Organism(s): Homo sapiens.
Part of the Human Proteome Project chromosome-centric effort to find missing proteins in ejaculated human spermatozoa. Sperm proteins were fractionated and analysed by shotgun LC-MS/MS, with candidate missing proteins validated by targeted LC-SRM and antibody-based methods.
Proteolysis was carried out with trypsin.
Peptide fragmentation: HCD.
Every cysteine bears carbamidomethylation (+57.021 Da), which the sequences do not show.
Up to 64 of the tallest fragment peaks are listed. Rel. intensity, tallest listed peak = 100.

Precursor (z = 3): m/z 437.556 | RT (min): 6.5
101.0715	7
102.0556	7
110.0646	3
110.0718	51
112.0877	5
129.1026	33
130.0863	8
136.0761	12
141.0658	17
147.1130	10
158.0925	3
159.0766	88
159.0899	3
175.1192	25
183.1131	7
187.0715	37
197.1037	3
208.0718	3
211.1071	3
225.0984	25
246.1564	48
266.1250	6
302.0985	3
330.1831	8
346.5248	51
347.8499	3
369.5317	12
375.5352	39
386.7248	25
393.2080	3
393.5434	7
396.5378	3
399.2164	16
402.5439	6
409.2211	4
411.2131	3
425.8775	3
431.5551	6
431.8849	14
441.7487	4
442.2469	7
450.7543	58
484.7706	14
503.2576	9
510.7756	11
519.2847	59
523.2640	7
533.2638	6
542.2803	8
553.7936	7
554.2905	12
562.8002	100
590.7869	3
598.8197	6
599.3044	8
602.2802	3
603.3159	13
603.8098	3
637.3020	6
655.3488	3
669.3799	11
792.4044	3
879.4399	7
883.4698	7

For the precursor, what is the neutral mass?
1309.646 Da. Working: subtract the proton mass 1.00728 from the m/z, then multiply by 3.

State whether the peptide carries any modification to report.
No reportable modification.

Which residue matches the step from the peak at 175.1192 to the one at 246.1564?
Between the peaks lies a gap of 71.0372, matching alanine (A), for which the residue mass is 71.0371.

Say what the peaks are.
[(101.0715, "immonium Q"), (102.0556, "immonium E"), (110.0718, "immonium H"), (112.0877, "immonium R-NH3"), (158.0925, "y1-NH3"), (159.0766, "a2"), (175.1192, "y1"), (187.0715, "b2"), (197.1037, "internal SH-CO"), (225.0984, "internal SH"), (246.1564, "y2"), (266.1250, "internal HQ"), (330.1831, "y5^2+"), (346.5248, "y8^3+"), (375.5352, "y9^3+"), (386.7248, "y6^2+"), (399.2164, "y10^3+"), (431.5551, "prec-H2O^3+"), (431.8849, "prec-NH3^3+"), (441.7487, "y7-H2O^2+"), (450.7543, "y7^2+"), (503.2576, "y4"), (510.7756, "y8-NH3^2+"), (519.2847, "y8^2+"), (553.7936, "y9-H2O^2+"), (554.2905, "y9-NH3^2+"), (562.8002, "y9^2+"), (883.4698, "y7-NH3")]

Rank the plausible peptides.
DASHQIRQEAR
Confidence: confident, 99%
Lower-ranked matches: none close